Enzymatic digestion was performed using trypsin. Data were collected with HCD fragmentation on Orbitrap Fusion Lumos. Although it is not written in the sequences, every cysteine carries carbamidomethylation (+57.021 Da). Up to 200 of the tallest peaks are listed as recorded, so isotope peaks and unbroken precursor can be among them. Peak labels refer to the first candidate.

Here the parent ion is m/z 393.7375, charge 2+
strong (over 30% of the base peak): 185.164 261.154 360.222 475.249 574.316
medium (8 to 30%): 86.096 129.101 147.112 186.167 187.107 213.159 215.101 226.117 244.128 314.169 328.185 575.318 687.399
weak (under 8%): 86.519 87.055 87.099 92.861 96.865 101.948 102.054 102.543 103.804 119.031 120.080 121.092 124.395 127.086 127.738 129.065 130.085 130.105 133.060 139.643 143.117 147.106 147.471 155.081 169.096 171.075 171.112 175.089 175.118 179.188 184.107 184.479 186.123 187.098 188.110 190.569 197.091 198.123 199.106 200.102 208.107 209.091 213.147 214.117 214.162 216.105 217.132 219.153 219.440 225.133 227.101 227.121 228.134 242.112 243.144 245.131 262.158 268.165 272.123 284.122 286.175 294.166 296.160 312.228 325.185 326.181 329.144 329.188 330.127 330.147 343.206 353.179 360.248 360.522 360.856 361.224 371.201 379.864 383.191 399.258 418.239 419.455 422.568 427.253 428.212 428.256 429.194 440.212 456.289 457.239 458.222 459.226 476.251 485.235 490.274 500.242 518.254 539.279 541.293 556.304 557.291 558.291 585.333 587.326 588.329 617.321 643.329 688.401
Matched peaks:
mz,ion
147.11,y1
261.15,y2
360.22,y3
475.25,y4
574.32,y5
687.40,y6
213.16,b2
312.23,b3
427.25,b4
129.10,y1-H2O
130.09,y1-NH3
243.14,y2-H2O
244.13,y2-NH3
457.24,y4-H2O
458.22,y4-NH3
556.30,y5-H2O
557.29,y5-NH3
185.16,a2
399.26,a4
186.12,int. VN-CO
187.11,int. VD-CO
214.12,int. VN
215.10,int. VD
314.17,int. VDV
328.19,int. LVD
329.14,int. DVN
428.21,int. VDVN
86.10,immonium L/I
87.06,immonium N
87.10,immonium L/I M+1
130.11,y1-H2O M+1
186.17,a2 M+1
188.11,int. VD-CO M+1
214.16,b2 M+1
216.11,int. VD M+1
245.13,y2-NH3 M+1
262.16,y2 M+1
329.19,int. LVD M+1
330.15,int. DVN M+1
428.26,b4 M+1
459.23,y4-NH3 M+1
476.25,y4 M+1
558.29,y5-NH3 M+1
575.32,y5 M+1
688.40,y6 M+1
Top candidate: VLVDVNK [very high]
Mods: none
Backbone bonds with an ion: 6 of 6
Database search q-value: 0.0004
Order taken from the database: none